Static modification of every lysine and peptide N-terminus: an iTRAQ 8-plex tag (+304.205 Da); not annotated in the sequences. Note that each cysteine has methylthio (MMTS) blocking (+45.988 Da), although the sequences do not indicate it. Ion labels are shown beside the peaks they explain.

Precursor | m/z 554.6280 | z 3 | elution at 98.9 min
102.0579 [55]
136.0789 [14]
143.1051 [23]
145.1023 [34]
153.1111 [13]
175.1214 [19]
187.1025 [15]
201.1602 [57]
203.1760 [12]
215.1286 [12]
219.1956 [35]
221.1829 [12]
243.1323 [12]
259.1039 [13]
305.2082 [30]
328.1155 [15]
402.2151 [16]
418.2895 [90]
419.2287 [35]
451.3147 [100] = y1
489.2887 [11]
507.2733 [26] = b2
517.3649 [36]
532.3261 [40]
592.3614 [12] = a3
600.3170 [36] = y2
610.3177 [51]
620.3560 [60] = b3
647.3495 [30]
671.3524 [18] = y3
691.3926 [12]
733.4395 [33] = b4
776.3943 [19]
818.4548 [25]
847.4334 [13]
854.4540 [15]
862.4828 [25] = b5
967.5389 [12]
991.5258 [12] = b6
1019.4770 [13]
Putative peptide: DSLLEEACK
Conf.: high
Mods: only the fixed ones
Formula: C56[13C]14H120N16[15N]2O23S2
Precursor mass error: -0.2 ppm
Measured neutral mass: 1660.862 Da
Residues the ladder does not order: D1-S2

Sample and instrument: Species in the dataset: Lupinus albus and Lupinus mutabilis. Axes ground in liquid nitrogen, Tris buffer extraction, TCA/acetone precipitation, FASP digestion, iTRAQ 8plex labelling, pooled, high-pH reversed-phase fractionation (25 fractions), LC-MS/MS on Q Exactive. Sample conditions: material: embryonic axes; time: 96 h in vitro culture; medium: Heller medium. Cleavage enzyme: trypsin. The data come from Q Exactive.